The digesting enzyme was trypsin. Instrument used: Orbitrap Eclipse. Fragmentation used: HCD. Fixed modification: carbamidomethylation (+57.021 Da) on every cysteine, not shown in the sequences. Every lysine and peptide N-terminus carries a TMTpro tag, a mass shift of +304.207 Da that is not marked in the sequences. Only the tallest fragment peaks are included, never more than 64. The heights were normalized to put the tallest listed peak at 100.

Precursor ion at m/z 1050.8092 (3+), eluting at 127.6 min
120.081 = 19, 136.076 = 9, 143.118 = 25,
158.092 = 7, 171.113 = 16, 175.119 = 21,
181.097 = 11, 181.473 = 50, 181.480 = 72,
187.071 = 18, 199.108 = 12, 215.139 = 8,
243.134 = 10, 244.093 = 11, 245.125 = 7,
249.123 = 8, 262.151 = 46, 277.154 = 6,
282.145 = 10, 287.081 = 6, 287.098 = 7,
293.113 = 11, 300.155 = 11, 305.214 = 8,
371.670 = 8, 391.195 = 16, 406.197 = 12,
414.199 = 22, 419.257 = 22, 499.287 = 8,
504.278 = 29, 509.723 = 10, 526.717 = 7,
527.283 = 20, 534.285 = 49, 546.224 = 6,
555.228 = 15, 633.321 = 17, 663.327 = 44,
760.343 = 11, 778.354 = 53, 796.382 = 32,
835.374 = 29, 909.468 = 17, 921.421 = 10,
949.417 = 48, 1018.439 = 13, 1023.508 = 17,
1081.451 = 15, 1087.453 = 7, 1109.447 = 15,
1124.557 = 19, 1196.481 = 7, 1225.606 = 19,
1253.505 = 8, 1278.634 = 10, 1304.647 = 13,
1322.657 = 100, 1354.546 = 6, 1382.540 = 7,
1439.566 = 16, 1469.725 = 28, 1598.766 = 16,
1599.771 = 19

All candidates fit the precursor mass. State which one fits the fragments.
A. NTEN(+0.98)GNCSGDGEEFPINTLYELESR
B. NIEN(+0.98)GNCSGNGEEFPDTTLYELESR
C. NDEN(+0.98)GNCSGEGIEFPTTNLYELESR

Answer: C
Number of matched b and y ions: 10 for A, 9 for B and 24 for C.

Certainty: confident
Identified fragments: 1322.66 (y11) | 778.35 (b4) | 534.29 (b2) | 949.42 (b6) | 262.15 (y2) | 663.33 (b3) | 796.38 (y6) | 835.37 (b5) | 504.28 (y4) | 1469.73 (y12) | 143.12 (int. GI-CO) | 419.26 (b1) | 414.20 (int. PTTN) | 175.12 (y1) | 527.28 (int. PTTNL) | 1599.77 (y13 isotope) | 120.08 (imm(F)) | 1225.61 (y10) | 1124.56 (y9) | 187.07 (int. GE) | 633.32 (y5) | 1023.51 (y8) | 909.47 (y7) | 1598.77 (y13) | 391.20 (y3) | 1439.57 (b11) | 171.11 (int. GI) | 1109.45 (b7) | 1081.45 (a7) | 1304.65 (y11-H2O) | 199.11 (int. PT) | 406.20 (int. LYE) | 300.16 (int. EGI) | 244.09 (int. GEG) | 760.34 (b4-H2O) | 181.10 (int. PT-H2O) | 293.11 (int. YE) | 243.13 (int. IE) | 921.42 (a6) | 282.15 (int. EGI-H2O) | 136.08 (imm(Y)) | 1253.51 (b9) | 215.14 (int. IE-CO) | 305.21 (cleaved tag) | 1196.48 (b8) | 1382.54 (b10) | 158.09 (y1-NH3) | 245.13 (y2-NH3) | 287.10 (int. N(+0.98)GN) | 1354.55 (a10) | 277.15 (int. LY)